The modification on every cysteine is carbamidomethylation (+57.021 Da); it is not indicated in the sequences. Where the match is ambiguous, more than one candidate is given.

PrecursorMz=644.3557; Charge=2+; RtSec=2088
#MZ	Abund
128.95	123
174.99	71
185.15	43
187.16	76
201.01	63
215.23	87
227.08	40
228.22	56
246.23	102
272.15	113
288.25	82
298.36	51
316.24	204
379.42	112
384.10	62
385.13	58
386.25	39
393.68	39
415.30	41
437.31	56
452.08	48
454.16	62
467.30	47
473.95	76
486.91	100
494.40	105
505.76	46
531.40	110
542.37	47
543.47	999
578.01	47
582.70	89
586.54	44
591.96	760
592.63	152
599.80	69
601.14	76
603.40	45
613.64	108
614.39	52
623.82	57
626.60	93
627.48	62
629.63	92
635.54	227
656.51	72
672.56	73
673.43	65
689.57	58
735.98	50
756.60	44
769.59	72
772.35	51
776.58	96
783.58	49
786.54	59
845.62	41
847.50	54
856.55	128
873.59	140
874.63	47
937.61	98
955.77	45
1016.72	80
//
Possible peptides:
#1 SDIVSISSARPR (99%)
Formula: C53H94N18O19
Calculated monoisotopic mass: 1286.6943 Da
Error: +2.0 ppm
Intensity explained: 51%
Backbone bonds with an ion: 6 of 11
Measured neutral mass: 1286.697 Da
Order taken from the database: S1-D2, I6-S7, S8-R10, P11-R12
Marked peaks: 272.15: y2 | 586.54: y5 | 786.54: y7 | 873.59: y8 | 486.91: y9 2+ | 543.47: y10 2+ | 316.24: b3 | 415.30: b4 | 1016.72: b10 | 656.51: y6-NH3 | 769.59: y7-NH3 | 856.55: y8-NH3 | 591.96: y11-H2O 2+ | 185.15: b2-H2O | 298.36: b3-H2O | 288.25: a3 | 635.54: precursor-H2O 2+ | 874.63: y8 isotope

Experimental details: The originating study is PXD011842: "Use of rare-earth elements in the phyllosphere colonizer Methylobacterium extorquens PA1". organism=Methylorubrum extorquens PA1. Sample conditions: strain: PA1; material: bacterial cells. Digestion enzyme: trypsin. Mass spectrometer: Orbitrap Fusion. Fragmentation method: HCD. Fragment tolerance: 0.5 m/z.